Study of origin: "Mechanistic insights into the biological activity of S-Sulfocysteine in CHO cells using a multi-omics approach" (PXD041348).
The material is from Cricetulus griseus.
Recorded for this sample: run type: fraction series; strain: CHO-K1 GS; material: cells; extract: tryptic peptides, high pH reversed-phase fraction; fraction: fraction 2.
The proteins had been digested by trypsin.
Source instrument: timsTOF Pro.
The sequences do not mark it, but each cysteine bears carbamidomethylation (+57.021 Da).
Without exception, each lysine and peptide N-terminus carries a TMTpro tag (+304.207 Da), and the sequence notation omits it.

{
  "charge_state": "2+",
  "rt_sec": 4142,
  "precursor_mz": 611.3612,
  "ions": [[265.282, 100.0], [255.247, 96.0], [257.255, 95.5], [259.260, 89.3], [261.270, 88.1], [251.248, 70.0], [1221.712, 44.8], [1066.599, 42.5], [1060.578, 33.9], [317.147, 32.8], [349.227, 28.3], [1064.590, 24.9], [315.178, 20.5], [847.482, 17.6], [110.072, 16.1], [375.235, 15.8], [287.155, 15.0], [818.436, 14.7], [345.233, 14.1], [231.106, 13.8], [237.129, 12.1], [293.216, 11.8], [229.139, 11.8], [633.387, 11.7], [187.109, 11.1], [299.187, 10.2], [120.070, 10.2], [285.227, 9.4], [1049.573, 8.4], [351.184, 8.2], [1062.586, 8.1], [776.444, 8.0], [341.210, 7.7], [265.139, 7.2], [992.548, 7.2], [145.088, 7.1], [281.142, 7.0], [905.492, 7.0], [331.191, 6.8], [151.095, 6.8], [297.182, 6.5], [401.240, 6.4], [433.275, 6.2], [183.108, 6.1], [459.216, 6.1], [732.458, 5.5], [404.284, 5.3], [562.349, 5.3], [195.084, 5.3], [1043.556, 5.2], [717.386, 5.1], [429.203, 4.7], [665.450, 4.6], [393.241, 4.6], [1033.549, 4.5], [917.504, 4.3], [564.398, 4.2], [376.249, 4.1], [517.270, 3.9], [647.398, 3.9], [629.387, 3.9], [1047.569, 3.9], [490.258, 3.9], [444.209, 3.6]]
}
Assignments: 375.235: y3; 490.258: y4; 717.386: y7; 818.436: y8; 404.284: b1; 562.349: b3; 633.387: b4; 732.458: b5; 847.482: b6; 1221.712: p
Possible identities:
1. VTGAVDVTR [highly likely]
Monoisotopic mass: 1220.7049 Da | Precursor error: +2.4 ppm | Intensity explained: 11% | Backbone bonds with an ion: 6 of 8 | Measured neutral mass: 1220.708 Da